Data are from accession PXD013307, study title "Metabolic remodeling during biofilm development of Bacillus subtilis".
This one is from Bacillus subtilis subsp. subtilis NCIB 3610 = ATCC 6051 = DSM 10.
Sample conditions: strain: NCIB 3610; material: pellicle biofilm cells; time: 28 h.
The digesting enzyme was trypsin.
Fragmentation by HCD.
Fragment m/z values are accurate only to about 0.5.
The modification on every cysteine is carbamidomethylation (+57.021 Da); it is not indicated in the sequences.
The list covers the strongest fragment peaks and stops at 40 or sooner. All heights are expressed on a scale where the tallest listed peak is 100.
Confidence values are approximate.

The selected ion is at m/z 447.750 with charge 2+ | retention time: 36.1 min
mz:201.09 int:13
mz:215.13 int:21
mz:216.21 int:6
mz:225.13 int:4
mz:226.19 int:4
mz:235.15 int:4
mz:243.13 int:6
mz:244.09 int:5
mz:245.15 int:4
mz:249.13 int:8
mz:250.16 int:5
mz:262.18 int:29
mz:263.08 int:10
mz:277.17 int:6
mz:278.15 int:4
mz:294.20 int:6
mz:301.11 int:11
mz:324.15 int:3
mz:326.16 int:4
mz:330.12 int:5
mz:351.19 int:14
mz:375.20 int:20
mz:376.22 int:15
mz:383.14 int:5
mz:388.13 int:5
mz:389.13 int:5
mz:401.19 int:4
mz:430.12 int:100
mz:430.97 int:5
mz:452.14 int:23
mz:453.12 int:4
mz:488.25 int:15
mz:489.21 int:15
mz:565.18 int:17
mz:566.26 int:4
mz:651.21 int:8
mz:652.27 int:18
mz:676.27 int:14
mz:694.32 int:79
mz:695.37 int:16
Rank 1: SIEITGFK - very strong
PTMs: none; Calculated monoisotopic mass: 893.4858 Da; Share of listed intensity explained: 34%; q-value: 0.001; Protein: UDP-N-acetylglucosamine--N-acetylmuramyl-(pentapeptide) pyrophosphoryl-undecaprenol N-acetylglucosamine transferase (murG, P37585); Location: 56-63; Residues whose order the peaks leave open: S1-I2, F7-K8
Peak labels:
b(2): 201.09
y(2)-NH3: 277.17
y(2): 294.20
b(3): 330.12
y(3): 351.19
y(4): 452.14
y(4) M+1: 453.12
y(5): 565.18
y(5) M+1: 566.26
y(6): 694.32
y(6) M+1: 695.37